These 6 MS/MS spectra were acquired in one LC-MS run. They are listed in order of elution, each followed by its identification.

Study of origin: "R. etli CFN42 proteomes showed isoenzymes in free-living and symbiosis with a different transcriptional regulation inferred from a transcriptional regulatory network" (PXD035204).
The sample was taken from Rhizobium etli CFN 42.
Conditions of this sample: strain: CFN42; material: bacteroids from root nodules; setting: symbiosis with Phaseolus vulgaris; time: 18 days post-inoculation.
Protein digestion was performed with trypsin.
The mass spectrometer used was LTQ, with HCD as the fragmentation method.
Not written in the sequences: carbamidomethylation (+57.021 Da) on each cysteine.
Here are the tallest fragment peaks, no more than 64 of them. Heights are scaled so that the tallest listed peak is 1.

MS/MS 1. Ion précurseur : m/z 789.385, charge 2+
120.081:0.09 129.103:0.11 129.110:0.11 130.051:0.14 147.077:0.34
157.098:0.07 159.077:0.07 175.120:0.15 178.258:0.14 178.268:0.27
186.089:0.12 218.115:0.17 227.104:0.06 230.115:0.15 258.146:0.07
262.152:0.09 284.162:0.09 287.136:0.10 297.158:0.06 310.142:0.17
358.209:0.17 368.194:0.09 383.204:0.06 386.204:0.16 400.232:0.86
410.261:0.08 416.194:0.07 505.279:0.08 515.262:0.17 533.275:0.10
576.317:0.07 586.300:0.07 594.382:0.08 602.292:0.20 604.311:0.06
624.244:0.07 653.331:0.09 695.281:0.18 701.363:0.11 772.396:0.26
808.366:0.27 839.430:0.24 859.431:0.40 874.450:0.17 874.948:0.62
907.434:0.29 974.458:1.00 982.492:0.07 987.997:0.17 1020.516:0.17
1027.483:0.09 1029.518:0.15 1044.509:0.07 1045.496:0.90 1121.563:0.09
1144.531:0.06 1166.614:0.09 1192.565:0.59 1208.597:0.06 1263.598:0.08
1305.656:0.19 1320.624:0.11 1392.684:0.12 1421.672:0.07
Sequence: GVTGAFAN(deam)SAVSDPQR
Assignment confidence: confident, 99%
Order not fixed by the main ion series: G1-V2, P14-Q15
Fragment assignments:
120.081:0.09[imm. F] 129.103:0.11[a2] 129.110:0.11[?] 130.051:0.14[?] 147.077:0.34[?]
157.098:0.07[b2] 159.077:0.07[int. TG] 175.120:0.15[y1] 178.258:0.14[?] 178.268:0.27[?]
186.089:0.12[?] 218.115:0.17[?] 227.104:0.06[?] 230.115:0.15[int. TGA] 258.146:0.07[b3]
262.152:0.09[?] 284.162:0.09[?] 287.136:0.10[?] 297.158:0.06[b4-18] 310.142:0.17[?]
358.209:0.17[a5] 368.194:0.09[b5-18] 383.204:0.06[y3-17] 386.204:0.16[b5] 400.232:0.86[y3]
410.261:0.08[?] 416.194:0.07[?] 505.279:0.08[a6] 515.262:0.17[y4] 533.275:0.10[b6]
576.317:0.07[a7] 586.300:0.07[b7-18] 594.382:0.08[?] 602.292:0.20[y5] 604.311:0.06[b7]
624.244:0.07[?] 653.331:0.09[?] 695.281:0.18[?] 701.363:0.11[y6] 772.396:0.26[y7]
808.366:0.27[?] 839.430:0.24[?] 859.431:0.40[y8] 874.450:0.17[?] 874.948:0.62[?]
907.434:0.29[?] 974.458:1.00[y9] 982.492:0.07[?] 987.997:0.17[?] 1020.516:0.17[?]
1027.483:0.09[y10-18] 1029.518:0.15[?] 1044.509:0.07[?] 1045.496:0.90[y10] 1121.563:0.09[?]
1144.531:0.06[?] 1166.614:0.09[?] 1192.565:0.59[y11] 1208.597:0.06[?] 1263.598:0.08[y12]
1305.656:0.19[?] 1320.624:0.11[y13] 1392.684:0.12[?] 1421.672:0.07[y14]

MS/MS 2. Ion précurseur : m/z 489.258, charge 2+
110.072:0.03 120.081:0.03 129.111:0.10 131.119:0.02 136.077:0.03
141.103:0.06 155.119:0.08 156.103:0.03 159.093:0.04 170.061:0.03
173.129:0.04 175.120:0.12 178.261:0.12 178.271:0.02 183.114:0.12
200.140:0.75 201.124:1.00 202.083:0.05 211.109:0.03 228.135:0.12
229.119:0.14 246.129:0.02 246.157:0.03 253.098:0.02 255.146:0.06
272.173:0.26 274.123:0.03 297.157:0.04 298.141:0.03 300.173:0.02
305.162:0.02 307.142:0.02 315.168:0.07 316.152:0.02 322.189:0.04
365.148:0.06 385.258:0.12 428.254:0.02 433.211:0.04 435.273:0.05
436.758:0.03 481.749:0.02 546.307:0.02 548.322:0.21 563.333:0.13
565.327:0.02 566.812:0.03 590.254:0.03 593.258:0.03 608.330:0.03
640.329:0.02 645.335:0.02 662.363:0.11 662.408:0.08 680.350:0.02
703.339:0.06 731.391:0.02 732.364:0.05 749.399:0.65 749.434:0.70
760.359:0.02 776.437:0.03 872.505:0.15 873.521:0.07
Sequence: DISNYIPR
Assignment confidence: confident, 99%
Order not fixed by the main ion series: D1-I2
Fragment assignments:
110.072:0.03[?] 120.081:0.03[?] 129.111:0.10[?] 131.119:0.02[?] 136.077:0.03[imm. Y]
141.103:0.06[?] 155.119:0.08[?] 156.103:0.03[?] 159.093:0.04[?] 170.061:0.03[?]
173.129:0.04[?] 175.120:0.12[y1] 178.261:0.12[?] 178.271:0.02[?] 183.114:0.12[?]
200.140:0.75[?] 201.124:1.00[a2] 202.083:0.05[int. SN] 211.109:0.03[b2-18] 228.135:0.12[?]
229.119:0.14[b2] 246.129:0.02[?] 246.157:0.03[?] 253.098:0.02[?] 255.146:0.06[y2-17]
272.173:0.26[y2] 274.123:0.03[?] 297.157:0.04[int. ISN-18] 298.141:0.03[b3-18] 300.173:0.02[?]
305.162:0.02[?] 307.142:0.02[?] 315.168:0.07[int. ISN] 316.152:0.02[b3] 322.189:0.04[?]
365.148:0.06[int. SNY] 385.258:0.12[y3] 428.254:0.02[?] 433.211:0.04[?] 435.273:0.05[?]
436.758:0.03[?] 481.749:0.02[?] 546.307:0.02[?] 548.322:0.21[y4] 563.333:0.13[?]
565.327:0.02[?] 566.812:0.03[?] 590.254:0.03[?] 593.258:0.03[b5] 608.330:0.03[?]
640.329:0.02[?] 645.335:0.02[y5-17] 662.363:0.11[y5] 662.408:0.08[?] 680.350:0.02[?]
703.339:0.06[?] 731.391:0.02[y6-18] 732.364:0.05[y6-17] 749.399:0.65[y6] 749.434:0.70[?]
760.359:0.02[?] 776.437:0.03[?] 872.505:0.15[?] 873.521:0.07[?]

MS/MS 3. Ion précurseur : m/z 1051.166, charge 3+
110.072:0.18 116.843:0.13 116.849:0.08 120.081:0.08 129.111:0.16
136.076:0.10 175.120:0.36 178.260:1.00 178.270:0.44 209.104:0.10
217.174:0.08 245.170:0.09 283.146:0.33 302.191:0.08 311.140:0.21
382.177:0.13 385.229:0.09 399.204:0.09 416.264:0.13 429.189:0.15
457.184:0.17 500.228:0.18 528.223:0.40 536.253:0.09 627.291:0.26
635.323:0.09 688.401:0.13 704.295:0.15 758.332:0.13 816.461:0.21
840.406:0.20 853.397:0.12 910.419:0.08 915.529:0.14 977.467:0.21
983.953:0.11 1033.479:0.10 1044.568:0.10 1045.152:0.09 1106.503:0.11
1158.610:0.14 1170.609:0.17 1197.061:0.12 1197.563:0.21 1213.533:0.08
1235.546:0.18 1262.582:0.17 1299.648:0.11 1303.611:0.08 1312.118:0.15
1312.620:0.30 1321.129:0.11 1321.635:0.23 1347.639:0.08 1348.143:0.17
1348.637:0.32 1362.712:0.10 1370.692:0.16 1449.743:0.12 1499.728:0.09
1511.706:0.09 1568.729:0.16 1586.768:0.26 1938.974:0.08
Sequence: GFDHAVMAQQVFGGHGYIEEHGMSQYVR picked at isotope +1
Assignment confidence: fairly confident, 90%
Order not fixed by the main ion series: G1-H4, A8-Q10, G22-V27
Fragment assignments:
110.072:0.18[imm. H] 116.843:0.13[?] 116.849:0.08[?] 120.081:0.08[imm. F] 129.111:0.16[?]
136.076:0.10[imm. Y] 175.120:0.36[y1] 178.260:1.00[?] 178.270:0.44[?] 209.104:0.10[?]
217.174:0.08[?] 245.170:0.09[?] 283.146:0.33[?] 302.191:0.08[?] 311.140:0.21[?]
382.177:0.13[?] 385.229:0.09[?] 399.204:0.09[?] 416.264:0.13[?] 429.189:0.15[a4]
457.184:0.17[b4] 500.228:0.18[a5] 528.223:0.40[b5] 536.253:0.09[?] 627.291:0.26[b6]
635.323:0.09[y5-17] 688.401:0.13[?] 704.295:0.15[?] 758.332:0.13[b7] 816.461:0.21[?]
840.406:0.20[y7] 853.397:0.12[y14(2+)] 910.419:0.08[y16(2+)] 915.529:0.14[?] 977.467:0.21[y8]
983.953:0.11[y17(2+)] 1033.479:0.10[y18(2+)] 1044.568:0.10[?] 1045.152:0.09[p-17(3+)] 1106.503:0.11[y9]
1158.610:0.14[?] 1170.609:0.17[?] 1197.061:0.12[y21(2+)] 1197.563:0.21[y21(2+) M+1] 1213.533:0.08[?]
1235.546:0.18[y10] 1262.582:0.17[y22(2+)] 1299.648:0.11[?] 1303.611:0.08[y23-17(2+)] 1312.118:0.15[y23(2+)]
1312.620:0.30[y23(2+) M+1] 1321.129:0.11[?] 1321.635:0.23[?] 1347.639:0.08[y24(2+)] 1348.143:0.17[y24(2+) M+1]
1348.637:0.32[y11] 1362.712:0.10[?] 1370.692:0.16[?] 1449.743:0.12[?] 1499.728:0.09[?]
1511.706:0.09[y12] 1568.729:0.16[y13] 1586.768:0.26[?] 1938.974:0.08[?]

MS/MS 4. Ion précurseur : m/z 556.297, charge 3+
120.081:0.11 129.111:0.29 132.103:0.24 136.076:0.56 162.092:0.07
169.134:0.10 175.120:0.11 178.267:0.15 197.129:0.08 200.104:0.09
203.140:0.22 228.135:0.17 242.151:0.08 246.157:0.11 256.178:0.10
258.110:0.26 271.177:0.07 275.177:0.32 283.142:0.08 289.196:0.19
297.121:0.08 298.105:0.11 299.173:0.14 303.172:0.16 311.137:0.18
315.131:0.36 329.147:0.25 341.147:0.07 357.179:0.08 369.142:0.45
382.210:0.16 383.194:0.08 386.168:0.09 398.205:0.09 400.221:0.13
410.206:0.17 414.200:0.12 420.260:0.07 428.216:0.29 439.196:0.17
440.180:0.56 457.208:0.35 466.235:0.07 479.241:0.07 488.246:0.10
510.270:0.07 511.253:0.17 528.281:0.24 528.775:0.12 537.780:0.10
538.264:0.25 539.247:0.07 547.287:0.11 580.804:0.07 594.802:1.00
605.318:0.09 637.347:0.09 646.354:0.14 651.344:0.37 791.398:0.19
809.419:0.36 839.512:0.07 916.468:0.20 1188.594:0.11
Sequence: VRPHDWPSVNLYAL
Assignment confidence: confident, 99%
Order not fixed by the main ion series: V1-R2, P3-D5, P7-S8
Fragment assignments:
120.081:0.11[?] 129.111:0.29[?] 132.103:0.24[y1] 136.076:0.56[imm. Y] 162.092:0.07[?]
169.134:0.10[?] 175.120:0.11[?] 178.267:0.15[?] 197.129:0.08[?] 200.104:0.09[?]
203.140:0.22[y2] 228.135:0.17[?] 242.151:0.08[?] 246.157:0.11[?] 256.178:0.10[b2]
258.110:0.26[?] 271.177:0.07[?] 275.177:0.32[?] 283.142:0.08[?] 289.196:0.19[?]
297.121:0.08[?] 298.105:0.11[?] 299.173:0.14[?] 303.172:0.16[?] 311.137:0.18[?]
315.131:0.36[?] 329.147:0.25[?] 341.147:0.07[?] 357.179:0.08[?] 369.142:0.45[?]
382.210:0.16[?] 383.194:0.08[?] 386.168:0.09[?] 398.205:0.09[int. PSVN] 400.221:0.13[?]
410.206:0.17[?] 414.200:0.12[?] 420.260:0.07[?] 428.216:0.29[?] 439.196:0.17[?]
440.180:0.56[?] 457.208:0.35[?] 466.235:0.07[?] 479.241:0.07[b8-18(2+)] 488.246:0.10[b8(2+)]
510.270:0.07[?] 511.253:0.17[?] 528.281:0.24[?] 528.775:0.12[b9-18(2+)] 537.780:0.10[b9(2+)]
538.264:0.25[?] 539.247:0.07[?] 547.287:0.11[?] 580.804:0.07[?] 594.802:1.00[b10(2+)]
605.318:0.09[b5] 637.347:0.09[?] 646.354:0.14[?] 651.344:0.37[b11(2+)] 791.398:0.19[b6]
809.419:0.36[?] 839.512:0.07[?] 916.468:0.20[?] 1188.594:0.11[b10]

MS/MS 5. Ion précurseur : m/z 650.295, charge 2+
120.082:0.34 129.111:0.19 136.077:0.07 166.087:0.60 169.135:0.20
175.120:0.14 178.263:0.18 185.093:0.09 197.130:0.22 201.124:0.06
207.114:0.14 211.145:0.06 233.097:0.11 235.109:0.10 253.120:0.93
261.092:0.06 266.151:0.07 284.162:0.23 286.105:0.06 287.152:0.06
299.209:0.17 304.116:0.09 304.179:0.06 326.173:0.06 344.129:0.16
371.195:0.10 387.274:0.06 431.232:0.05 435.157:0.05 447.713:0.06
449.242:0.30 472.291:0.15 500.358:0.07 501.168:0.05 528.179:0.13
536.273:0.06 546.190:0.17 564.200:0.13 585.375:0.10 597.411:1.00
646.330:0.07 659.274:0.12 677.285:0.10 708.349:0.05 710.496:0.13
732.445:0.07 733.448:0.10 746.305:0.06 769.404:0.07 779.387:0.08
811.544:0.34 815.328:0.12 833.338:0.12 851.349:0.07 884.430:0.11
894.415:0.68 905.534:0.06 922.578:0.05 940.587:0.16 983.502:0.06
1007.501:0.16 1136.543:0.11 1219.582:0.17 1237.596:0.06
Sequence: EMTSDISSPVSF
Assignment confidence: confident, 99%
Order not fixed by the main ion series: E1-M2, T3-D5, P9-V10
Fragment assignments:
120.082:0.34[imm. F] 129.111:0.19[?] 136.077:0.07[?] 166.087:0.60[y1] 169.135:0.20[?]
175.120:0.14[?] 178.263:0.18[?] 185.093:0.09[?] 197.130:0.22[?] 201.124:0.06[?]
207.114:0.14[?] 211.145:0.06[?] 233.097:0.11[a2] 235.109:0.10[y2-18] 253.120:0.93[y2]
261.092:0.06[b2] 266.151:0.07[int. SPV-18] 284.162:0.23[int. SPV] 286.105:0.06[int. TSD-18] 287.152:0.06[?]
299.209:0.17[?] 304.116:0.09[int. TSD] 304.179:0.06[?] 326.173:0.06[?] 344.129:0.16[b3-18]
371.195:0.10[int. SSPV] 387.274:0.06[?] 431.232:0.05[y4-18] 435.157:0.05[int. MTSD] 447.713:0.06[?]
449.242:0.30[y4] 472.291:0.15[?] 500.358:0.07[?] 501.168:0.05[?] 528.179:0.13[?]
536.273:0.06[y5] 546.190:0.17[b5-18] 564.200:0.13[b5] 585.375:0.10[?] 597.411:1.00[?]
646.330:0.07[?] 659.274:0.12[b6-18] 677.285:0.10[b6] 708.349:0.05[?] 710.496:0.13[?]
732.445:0.07[?] 733.448:0.10[?] 746.305:0.06[b7-18] 769.404:0.07[?] 779.387:0.08[?]
811.544:0.34[?] 815.328:0.12[?] 833.338:0.12[b8-18] 851.349:0.07[b8] 884.430:0.11[?]
894.415:0.68[?] 905.534:0.06[?] 922.578:0.05[?] 940.587:0.16[?] 983.502:0.06[?]
1007.501:0.16[?] 1136.543:0.11[?] 1219.582:0.17[?] 1237.596:0.06[?]

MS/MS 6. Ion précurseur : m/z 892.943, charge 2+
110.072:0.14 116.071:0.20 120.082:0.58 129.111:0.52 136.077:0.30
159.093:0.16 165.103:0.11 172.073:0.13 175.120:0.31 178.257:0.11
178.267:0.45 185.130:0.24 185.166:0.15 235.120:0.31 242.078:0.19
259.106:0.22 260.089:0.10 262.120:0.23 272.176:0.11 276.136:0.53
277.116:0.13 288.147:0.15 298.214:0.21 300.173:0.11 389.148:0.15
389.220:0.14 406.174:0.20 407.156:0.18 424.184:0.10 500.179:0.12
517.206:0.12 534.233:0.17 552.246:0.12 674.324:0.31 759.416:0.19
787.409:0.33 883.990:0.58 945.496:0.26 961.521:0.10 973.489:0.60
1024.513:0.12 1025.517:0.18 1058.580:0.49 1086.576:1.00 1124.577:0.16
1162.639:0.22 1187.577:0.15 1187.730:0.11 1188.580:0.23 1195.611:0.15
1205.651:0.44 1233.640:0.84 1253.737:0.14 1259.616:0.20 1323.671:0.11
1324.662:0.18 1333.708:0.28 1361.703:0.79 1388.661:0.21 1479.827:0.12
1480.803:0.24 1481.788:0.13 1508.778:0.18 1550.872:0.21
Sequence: GTSTGNRIWLFQFNGS
Assignment confidence: fairly confident, 90%
Order not fixed by the main ion series: G1-R7, N14-S16
Fragment assignments:
110.072:0.14[?] 116.071:0.20[?] 120.082:0.58[imm. F] 129.111:0.52[?] 136.077:0.30[?]
159.093:0.16[imm. W] 165.103:0.11[?] 172.073:0.13[?] 175.120:0.31[?] 178.257:0.11[?]
178.267:0.45[?] 185.130:0.24[?] 185.166:0.15[?] 235.120:0.31[?] 242.078:0.19[?]
259.106:0.22[y3-18] 260.089:0.10[y3-17] 262.120:0.23[?] 272.176:0.11[?] 276.136:0.53[?]
277.116:0.13[y3] 288.147:0.15[?] 298.214:0.21[?] 300.173:0.11[?] 389.148:0.15[?]
389.220:0.14[int. LFQ] 406.174:0.20[y4-18] 407.156:0.18[y4-17] 424.184:0.10[y4] 500.179:0.12[?]
517.206:0.12[?] 534.233:0.17[y5-18] 552.246:0.12[y5] 674.324:0.31[b7] 759.416:0.19[a8]
787.409:0.33[b8] 883.990:0.58[?] 945.496:0.26[a9] 961.521:0.10[?] 973.489:0.60[b9]
1024.513:0.12[?] 1025.517:0.18[?] 1058.580:0.49[a10] 1086.576:1.00[b10] 1124.577:0.16[?]
1162.639:0.22[?] 1187.577:0.15[?] 1187.730:0.11[?] 1188.580:0.23[?] 1195.611:0.15[?]
1205.651:0.44[a11] 1233.640:0.84[b11] 1253.737:0.14[?] 1259.616:0.20[?] 1323.671:0.11[?]
1324.662:0.18[?] 1333.708:0.28[a12] 1361.703:0.79[b12] 1388.661:0.21[?] 1479.827:0.12[?]
1480.803:0.24[?] 1481.788:0.13[?] 1508.778:0.18[b13] 1550.872:0.21[?]